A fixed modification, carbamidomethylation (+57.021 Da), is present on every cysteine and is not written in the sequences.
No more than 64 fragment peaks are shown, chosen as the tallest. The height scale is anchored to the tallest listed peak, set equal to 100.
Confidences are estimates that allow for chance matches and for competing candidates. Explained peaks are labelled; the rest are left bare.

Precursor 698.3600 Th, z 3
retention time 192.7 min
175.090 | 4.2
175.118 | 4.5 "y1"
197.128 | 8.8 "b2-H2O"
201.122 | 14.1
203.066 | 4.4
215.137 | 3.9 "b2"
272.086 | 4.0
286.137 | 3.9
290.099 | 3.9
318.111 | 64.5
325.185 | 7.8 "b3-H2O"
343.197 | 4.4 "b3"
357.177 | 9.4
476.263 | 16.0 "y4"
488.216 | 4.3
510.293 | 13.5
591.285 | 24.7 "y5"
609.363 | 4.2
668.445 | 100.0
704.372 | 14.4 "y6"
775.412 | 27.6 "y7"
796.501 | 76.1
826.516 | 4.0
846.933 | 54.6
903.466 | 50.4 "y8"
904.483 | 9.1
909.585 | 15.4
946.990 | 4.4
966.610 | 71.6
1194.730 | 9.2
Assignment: ITQIYEGTNGIQALDLMGR (prob. 0.90)
Molecular formula: C90H149N25O30S | Error: -2.0 ppm | Explained intensity: 26% | Bonds covered: 8 of 18 | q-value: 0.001 | Source protein: 3-methylmercaptopropionyl-CoA dehydrogenase (PP_0370, Q88QW4) | Measured neutral mass: 2092.058 Da | Order not fixed by the main ion series: I1-T2, I4-I11, L16-G18
Further peaks fit a co-eluting peptide: AMDLGIQPLAVIR, charge 2, m/z 698.90; its peaks: b3 318.111, b5 488.216, y6 668.445, y7 796.501, y8 909.585, y9 966.610

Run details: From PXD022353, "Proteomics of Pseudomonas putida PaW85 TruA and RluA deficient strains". Source organism: Pseudomonas putida KT2440. Experimental condition: strain: PaW85 (KT2440 isogenic); material: whole cells; genotype: rluA deletion; medium: M9 glucose + casamino acids; time: mid-log phase. Peptides were generated by digestion with trypsin. These spectra were measured on LTQ Orbitrap XL.